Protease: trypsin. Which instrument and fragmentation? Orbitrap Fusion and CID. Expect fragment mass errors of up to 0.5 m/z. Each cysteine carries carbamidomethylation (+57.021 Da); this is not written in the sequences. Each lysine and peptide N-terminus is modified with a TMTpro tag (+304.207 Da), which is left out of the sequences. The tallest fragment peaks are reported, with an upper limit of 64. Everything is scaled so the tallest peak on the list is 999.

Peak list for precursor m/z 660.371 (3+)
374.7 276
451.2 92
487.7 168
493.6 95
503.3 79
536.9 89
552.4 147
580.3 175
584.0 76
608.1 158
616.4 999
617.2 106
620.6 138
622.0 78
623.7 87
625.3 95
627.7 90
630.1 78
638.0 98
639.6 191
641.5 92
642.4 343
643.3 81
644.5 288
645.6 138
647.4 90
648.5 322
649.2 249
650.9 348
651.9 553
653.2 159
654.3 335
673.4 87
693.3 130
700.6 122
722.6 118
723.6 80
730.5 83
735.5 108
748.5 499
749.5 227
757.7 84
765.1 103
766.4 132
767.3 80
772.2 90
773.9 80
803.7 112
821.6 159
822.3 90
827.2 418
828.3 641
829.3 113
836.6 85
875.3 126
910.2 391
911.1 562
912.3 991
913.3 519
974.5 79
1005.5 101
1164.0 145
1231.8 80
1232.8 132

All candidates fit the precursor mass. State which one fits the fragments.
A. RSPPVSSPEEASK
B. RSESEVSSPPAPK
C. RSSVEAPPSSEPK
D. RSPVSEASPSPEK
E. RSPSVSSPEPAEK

Candidate E: RSPSVSSPEPAEK.

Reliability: confident, 98%
Peak annotations:
  374.7 y4++
  451.2 y1
  487.7 y6++
  503.3 b7++
  580.3 y2
  616.4 b9++
  654.3 precursor-H2O+++
  700.6 b11++
  730.5 y4-H2O
  748.5 y4
  749.5 y4 13C
  765.1 b12++
  974.5 y6
  1005.5 b7
  1231.8 b9